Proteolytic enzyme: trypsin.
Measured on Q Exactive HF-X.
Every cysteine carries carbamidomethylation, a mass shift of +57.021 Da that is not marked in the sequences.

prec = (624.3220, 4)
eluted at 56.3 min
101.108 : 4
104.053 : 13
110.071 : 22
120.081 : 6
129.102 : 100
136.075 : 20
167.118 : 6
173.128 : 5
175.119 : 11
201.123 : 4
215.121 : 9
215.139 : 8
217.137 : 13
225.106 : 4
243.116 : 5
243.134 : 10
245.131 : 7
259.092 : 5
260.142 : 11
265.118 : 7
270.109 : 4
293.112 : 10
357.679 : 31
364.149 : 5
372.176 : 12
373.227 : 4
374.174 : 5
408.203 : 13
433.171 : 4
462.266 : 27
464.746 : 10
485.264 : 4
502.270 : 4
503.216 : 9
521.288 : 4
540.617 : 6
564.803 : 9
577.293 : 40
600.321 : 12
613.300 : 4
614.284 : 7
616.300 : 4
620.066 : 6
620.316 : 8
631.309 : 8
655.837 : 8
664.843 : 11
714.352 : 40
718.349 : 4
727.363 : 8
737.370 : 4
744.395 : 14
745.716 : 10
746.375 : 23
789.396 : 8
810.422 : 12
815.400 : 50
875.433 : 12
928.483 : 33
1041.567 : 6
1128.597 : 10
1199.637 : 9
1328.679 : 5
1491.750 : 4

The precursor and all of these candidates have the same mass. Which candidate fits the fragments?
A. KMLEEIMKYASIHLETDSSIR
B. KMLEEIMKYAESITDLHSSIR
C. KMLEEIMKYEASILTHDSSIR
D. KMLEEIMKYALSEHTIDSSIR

The answer is C, KMLEEIMKYEASILTHDSSIR.

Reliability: 99%
Fragment assignments: 815.400 = y7 | 714.352 = y6 | 577.293 = y5 | 928.483 = y8 | 357.679 = y6 2+ | 462.266 = y4 | 746.375 = y13 2+ | 110.071 = Imm-H | 136.075 = Imm-Y | 744.395 = b6 | 104.053 = Imm-M | 408.203 = y7 2+ | 217.137 = ML-CO internal | 372.176 = LEE internal | 810.422 = y14 2+ | 875.433 = b7 | 600.321 = y11 2+ | 664.843 = y12 2+ | 175.119 = y1 | 260.142 = b2 | 464.746 = y8 2+ | 243.134 = LE internal | 293.112 = YE internal | 1128.597 = y10 | 745.716 = y19 3+ | 564.803 = y10 2+ | 503.216 = MLEE internal | 1199.637 = y11 | 727.363 = b12 2+ | 215.139 = LT internal | 655.837 = y12-H2O 2+ | 620.316 = prec-NH3 4+ isotope | 631.309 = b5 | 789.396 = y20 3+ | 265.118 = YE-CO internal | 245.131 = ML internal | 614.284 = b5-NH3 | 620.066 = prec-NH3 4+ | 540.617 = y14 3+ | 1041.567 = y9 | 364.149 = YEA internal | 1328.679 = y12 | 259.092 = EE internal | 243.116 = b2-NH3 | 173.128 = SI-CO internal | 374.174 = MLE internal | 737.370 = y13-H2O 2+ | 502.270 = b4 | 521.288 = y9 2+ | 373.227 = b3 | 101.108 = a1 | 1491.750 = y13 | 613.300 = b5-H2O | 201.123 = SI internal | 718.349 = b12-H2O 2+